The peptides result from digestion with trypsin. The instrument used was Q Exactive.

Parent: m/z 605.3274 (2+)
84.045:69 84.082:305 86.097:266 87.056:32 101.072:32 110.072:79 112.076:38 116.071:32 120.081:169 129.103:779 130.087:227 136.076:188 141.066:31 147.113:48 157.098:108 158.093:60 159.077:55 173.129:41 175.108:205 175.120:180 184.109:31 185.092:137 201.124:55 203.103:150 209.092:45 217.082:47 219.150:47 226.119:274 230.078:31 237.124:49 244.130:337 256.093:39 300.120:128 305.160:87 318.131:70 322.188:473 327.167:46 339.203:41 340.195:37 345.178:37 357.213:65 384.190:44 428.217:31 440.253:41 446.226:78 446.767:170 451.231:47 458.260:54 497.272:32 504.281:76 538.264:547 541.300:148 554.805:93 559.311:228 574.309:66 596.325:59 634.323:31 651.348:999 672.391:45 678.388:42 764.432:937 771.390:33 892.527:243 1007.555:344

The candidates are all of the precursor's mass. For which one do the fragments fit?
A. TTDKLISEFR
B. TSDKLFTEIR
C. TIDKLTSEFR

Candidate A.

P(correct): 99%
Assigned peaks: y5+ = 651.348; y6+ = 764.432; y4+ = 538.264; y2+ = 322.188; y8+ = 1007.555; int. DK = 244.130; imm(K-NH3) = 84.082; imm(L/I) = 86.097; y7+ = 892.527; b5+ = 559.311; a2+ = 175.108; y1+ = 175.120; y7++ = 446.767; imm(F) = 120.081; b2+ = 203.103; b5-H2O+ = 541.300; b2-H2O+ = 185.092; b3-H2O+ = 300.120; y9++ = 554.805; y2-NH3+ = 305.160; b4+ = 446.226; y8++ = 504.281; b3+ = 318.131; imm(E-H2O) = 84.045; int. DKL = 357.213; y1-NH3+ = 158.093; parent-H2O++ = 596.325; int. IS = 201.124; int. TDKL = 458.260; int. TD = 217.082; y3+ = 451.231; int. TDK-H2O = 327.167; b6+ = 672.391; int. IS-CO = 173.129; int. TDK = 345.178; b4-H2O+ = 428.217; y5-NH3+ = 634.323